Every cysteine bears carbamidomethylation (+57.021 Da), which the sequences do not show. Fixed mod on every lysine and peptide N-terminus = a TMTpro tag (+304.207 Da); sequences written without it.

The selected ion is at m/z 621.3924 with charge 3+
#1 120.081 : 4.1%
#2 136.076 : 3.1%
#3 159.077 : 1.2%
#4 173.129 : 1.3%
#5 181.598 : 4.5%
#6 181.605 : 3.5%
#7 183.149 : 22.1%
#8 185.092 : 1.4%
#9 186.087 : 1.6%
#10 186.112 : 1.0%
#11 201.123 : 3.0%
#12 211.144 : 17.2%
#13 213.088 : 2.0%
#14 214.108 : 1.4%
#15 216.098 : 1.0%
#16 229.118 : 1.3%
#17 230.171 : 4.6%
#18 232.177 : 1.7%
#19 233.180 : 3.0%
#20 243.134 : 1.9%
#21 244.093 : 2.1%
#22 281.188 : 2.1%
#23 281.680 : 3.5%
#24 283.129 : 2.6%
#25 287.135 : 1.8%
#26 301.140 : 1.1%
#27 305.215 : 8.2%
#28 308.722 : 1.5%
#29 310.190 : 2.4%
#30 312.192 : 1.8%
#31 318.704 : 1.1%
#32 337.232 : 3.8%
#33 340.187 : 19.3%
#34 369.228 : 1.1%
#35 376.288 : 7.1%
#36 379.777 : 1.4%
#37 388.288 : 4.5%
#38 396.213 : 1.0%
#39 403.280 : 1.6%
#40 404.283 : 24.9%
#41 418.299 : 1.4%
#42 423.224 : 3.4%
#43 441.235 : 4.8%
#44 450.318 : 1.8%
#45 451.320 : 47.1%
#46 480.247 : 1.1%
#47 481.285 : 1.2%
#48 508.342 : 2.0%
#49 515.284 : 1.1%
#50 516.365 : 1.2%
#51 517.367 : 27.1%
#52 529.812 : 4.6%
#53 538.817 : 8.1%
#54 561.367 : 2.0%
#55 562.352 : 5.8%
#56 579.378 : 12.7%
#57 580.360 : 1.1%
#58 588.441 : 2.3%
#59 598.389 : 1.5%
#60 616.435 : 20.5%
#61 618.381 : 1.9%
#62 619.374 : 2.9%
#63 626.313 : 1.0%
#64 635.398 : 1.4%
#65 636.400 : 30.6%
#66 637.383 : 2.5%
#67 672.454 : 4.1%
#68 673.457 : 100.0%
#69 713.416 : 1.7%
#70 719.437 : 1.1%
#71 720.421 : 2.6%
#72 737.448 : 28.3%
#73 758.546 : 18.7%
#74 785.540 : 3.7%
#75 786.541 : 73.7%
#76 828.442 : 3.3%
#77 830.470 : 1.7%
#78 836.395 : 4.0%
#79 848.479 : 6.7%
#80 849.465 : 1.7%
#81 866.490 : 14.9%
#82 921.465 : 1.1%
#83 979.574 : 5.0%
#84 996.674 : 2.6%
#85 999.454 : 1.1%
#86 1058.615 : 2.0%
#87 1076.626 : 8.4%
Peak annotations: 451.320 -> y1 +K, 579.378 -> y2 +Q, 636.400 -> y3 +G, 318.704 -> y3^2, 737.448 -> y4 +T, 369.228 -> y4^2, 866.490 -> y5 +E, 979.574 -> y6 +L, 1076.626 -> y7 +P, 538.817 -> y7^2, 404.283 -> b1 +V, 517.367 -> b2 +L, 616.435 -> b3 +V, 673.457 -> b4 +G, 786.541 -> b5 +I, 996.674 -> b7 +PL, 561.367 -> y2-H2O, 562.352 -> y2-NH3, 281.680 -> y2-NH3^2, 619.374 -> y3-NH3, 310.190 -> y3-NH3^2, 719.437 -> y4-H2O, 720.421 -> y4-NH3, 848.479 -> y5-H2O, 849.465 -> y5-NH3, 481.285 -> y6-H2O^2, 1058.615 -> y7-H2O, 529.812 -> y7-H2O^2, 376.288 -> a1, 588.441 -> a3, 758.546 -> a5, 159.077 -> int. TG, 183.149 -> int. IP-CO, 186.087 -> int. GQ, 211.144 -> int. IP, 243.134 -> int. LE, 287.135 -> int. TGQ, 340.187 -> int. PLE, 441.235 -> int. PLET, 626.313 -> int. PLETGQ, 305.215 -> intact tag
Putative peptide: VLVGIPLETGQK
Estimated confidence: confident
Other contenders: none
Molecular formula: C73[13C]14H150N16[15N]4O23; Calculated monoisotopic mass: 1861.1534 Da; Error: +1.1 ppm; Bond coverage: 11 of 11; Protein: COP9 signalosome complex subunit 4 (Cops4, O88544); Protein's organism: Mus musculus; Observed mass: 1861.155 Da; Specificity: one end was not made by the enzyme

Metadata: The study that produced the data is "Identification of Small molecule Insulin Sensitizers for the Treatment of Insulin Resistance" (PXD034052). Species of origin: Mus musculus. Recorded for this sample: multiplex: pooled TMTpro-16plex channels of mixed experimental conditions. The proteins had been digested by trypsin. The instrument was Orbitrap Eclipse, and the fragmentation method was HCD.